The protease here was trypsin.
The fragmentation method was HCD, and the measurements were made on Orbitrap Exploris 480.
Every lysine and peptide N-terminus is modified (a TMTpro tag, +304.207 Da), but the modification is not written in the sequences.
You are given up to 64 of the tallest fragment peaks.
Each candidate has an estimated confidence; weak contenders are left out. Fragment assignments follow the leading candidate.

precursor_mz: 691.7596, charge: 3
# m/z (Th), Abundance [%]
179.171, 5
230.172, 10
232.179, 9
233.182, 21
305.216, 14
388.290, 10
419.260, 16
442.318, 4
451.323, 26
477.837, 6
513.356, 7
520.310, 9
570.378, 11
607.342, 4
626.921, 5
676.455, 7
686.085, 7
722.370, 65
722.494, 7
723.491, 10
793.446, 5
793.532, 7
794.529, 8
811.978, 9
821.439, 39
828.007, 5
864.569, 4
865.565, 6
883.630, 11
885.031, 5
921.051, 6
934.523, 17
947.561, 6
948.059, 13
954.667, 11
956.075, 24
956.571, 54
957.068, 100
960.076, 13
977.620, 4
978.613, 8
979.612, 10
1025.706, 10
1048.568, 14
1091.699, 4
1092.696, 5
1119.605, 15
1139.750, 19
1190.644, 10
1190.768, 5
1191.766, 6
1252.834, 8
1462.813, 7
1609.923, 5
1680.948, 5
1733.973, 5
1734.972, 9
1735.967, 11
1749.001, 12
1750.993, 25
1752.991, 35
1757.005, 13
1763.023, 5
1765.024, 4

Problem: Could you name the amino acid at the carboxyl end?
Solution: Lysine (K).

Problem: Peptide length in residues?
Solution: 11 amino acid residues.

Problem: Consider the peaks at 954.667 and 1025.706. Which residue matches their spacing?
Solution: Observed 71.039, residue mass 71.037, matched to alanine (A).

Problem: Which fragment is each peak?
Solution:
mz,ion
451.323,y1 +K
883.630,y2 +K
442.318,y2++
954.667,y3 +A
477.837,y3++
1025.706,y4 +A
513.356,y4++
1139.750,y5 +N
570.378,y5++
1252.834,y6 +I
626.921,y6++
676.455,y7++ +V
828.007,y10++ +TSD
419.260,b1 +N
520.310,b2 +T
607.342,b3 +S
722.370,b4 +D
821.439,b5 +V
934.523,b6 +I
1048.568,b7 +N
1119.605,b8 +A
1190.644,b9 +A
811.978,b10++ +K
793.446,a5
686.085,p-NH3+++
305.216,intact tag

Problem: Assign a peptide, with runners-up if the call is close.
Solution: NTSDVINAAKK
Certainty: 99%
Competing matches: -

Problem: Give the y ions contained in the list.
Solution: y1, y2, y3, y4, y5, y6, y7 and y10.

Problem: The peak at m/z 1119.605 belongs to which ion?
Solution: The peak at m/z 1119.605 comes from b8, that is, the first 8 residues (NTSDVINA), charge 1+.